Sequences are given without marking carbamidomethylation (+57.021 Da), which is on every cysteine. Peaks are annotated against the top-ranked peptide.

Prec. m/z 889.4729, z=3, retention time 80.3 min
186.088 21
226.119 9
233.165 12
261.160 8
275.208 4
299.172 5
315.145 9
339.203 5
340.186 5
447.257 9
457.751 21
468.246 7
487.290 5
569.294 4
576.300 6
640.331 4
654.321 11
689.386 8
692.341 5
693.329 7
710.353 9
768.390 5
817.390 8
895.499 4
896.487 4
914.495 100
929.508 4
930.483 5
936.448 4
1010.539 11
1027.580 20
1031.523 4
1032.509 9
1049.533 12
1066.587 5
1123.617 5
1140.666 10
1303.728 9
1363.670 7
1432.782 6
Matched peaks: 226.119 = internal-PQ | 233.165 = a2 | 261.160 = b2 | 315.145 = internal-WQ | 339.203 = internal-LPQ | 340.186 = internal-PEL | 447.257 = y4 | 457.751 = y8++ | 468.246 = internal-PQLE | 569.294 = internal-PQLET | 576.300 = y5 | 640.331 = internal-PQLETA | 654.321 = internal-PELWQ | 689.386 = y6 | 692.341 = b6-H2O | 693.329 = b6-NH3 | 710.353 = b6 | 817.390 = internal-PELWQY | 896.487 = y8-H2O | 914.495 = y8 | 936.448 = b8 | 1027.580 = y9 | 1031.523 = b9-H2O | 1032.509 = b9-NH3 | 1049.533 = b9 | 1140.666 = y10 | 1303.728 = y11 | 1363.670 = b11
Peptide call: FIANTYPELWQYLLPQLETAQK (highly likely)
Modified residues: none | Calculated mass: 2665.3792 Da | Measured neutral mass: 2665.397 Da | Residues whose order the peaks leave open: F1-I2, A3-Y6, P7-E8, W10-Q11, P15-Q16, T19-K22
Likely also present: GQIPTLLLDNNEILTEGSVIVQYIADQKPDKK (4+), giving 186.088 = b2 | 275.208 = y2 | 299.172 = b3 | 487.290 = y4 | 929.508 = y8 | 1432.782 = y12

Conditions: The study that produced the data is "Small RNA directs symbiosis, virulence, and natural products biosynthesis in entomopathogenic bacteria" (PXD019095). Sample species: Photorhabdus laumondii. Proteolytic enzyme: trypsin. Which instrument? Q Exactive.